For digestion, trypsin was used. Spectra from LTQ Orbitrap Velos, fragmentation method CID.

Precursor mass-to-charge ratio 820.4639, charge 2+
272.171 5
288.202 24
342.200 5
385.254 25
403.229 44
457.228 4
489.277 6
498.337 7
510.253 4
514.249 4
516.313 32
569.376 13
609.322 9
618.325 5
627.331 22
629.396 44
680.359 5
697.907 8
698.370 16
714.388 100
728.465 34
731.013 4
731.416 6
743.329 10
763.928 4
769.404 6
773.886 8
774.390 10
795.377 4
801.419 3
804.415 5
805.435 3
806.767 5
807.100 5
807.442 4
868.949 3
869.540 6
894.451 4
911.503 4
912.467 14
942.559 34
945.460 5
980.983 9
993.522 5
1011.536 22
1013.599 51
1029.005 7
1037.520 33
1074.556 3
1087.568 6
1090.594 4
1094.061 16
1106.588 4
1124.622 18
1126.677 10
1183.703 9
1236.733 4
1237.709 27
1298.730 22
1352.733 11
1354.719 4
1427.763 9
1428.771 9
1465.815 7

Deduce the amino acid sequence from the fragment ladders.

A precursor at m/z 820.4639 with charge 2+ means a neutral mass of 1638.913 Da.

For the y series, read from the C-terminus and start from water plus a proton (19.018):
y2 288.202: +269.184 = a gap that could be L/I + R
y3 403.229: +115.027 = D
y4 516.313: +113.084 = L/I
y5 629.396: +113.083 = L/I
y6 728.465: +99.069 = V
y8 942.559: +214.094 = a gap that could be D + V
y9 1013.599: +71.040 = A
y10 1126.677: +113.078 = L/I
y11 1183.703: +57.026 = G
y12 1298.730: +115.027 = tentatively D
y13 1427.763: +129.033 = E
What is left from the last y ion to MH+: 212.16 = a gap that could be L/I + V

b series, read from the N-terminus, starting from a proton (1.007):
b ion 342.200: +341.193 = an unassigned stretch
b ion 457.228: +115.028 = tentatively D
b ion 514.249: +57.021 = G
b ion 627.331: +113.082 = L/I
b ion 698.370: +71.039 = A
b ion 912.467: +214.097 = a gap that could be D + V
b ion 1011.536: +99.069 = V
b ion 1124.622: +113.086 = L/I
b ion 1237.709: +113.087 = L/I
b ion 1352.733: +115.024 = D
b ion 1465.815: +113.082 = L/I
Last b -> MH+ - H2O (whole peptide): 156.09 = R

Sequence with mass gaps: <212.16>E<115.028>GLA<214.097>VLLDLR. Mass does not tell L from I, so L stands for either.

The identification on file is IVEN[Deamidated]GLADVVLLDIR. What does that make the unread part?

212.16 = IV (calculated 212.152)
115.028 = N[Deamidated] (calculated 115.027)
214.097 = DV (calculated 214.095)
The peptide's calculated mass is 1638.919 Da.

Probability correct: 99%
Peak identities: y2 at 288.202, b3 at 342.200, y3 at 403.229, b4 at 457.228, b5 at 514.249, y4 at 516.313, b6-H2O at 609.322, b6 at 627.331, y5 at 629.396, b7-H2O at 680.359, b7 at 698.370, y13²⁺ at 714.388, y6 at 728.465, y14²⁺ at 763.928, b8-H2O at 795.377, b9-H2O at 894.451, b9 at 912.467, y8 at 942.559, b10-H2O at 993.522, b10 at 1011.536, y9 at 1013.599, b11 at 1124.622, y10 at 1126.677, y11 at 1183.703, b12 at 1237.709, y12 at 1298.730, b13 at 1352.733, y13 at 1427.763, y13 M+1 at 1428.771, b14 at 1465.815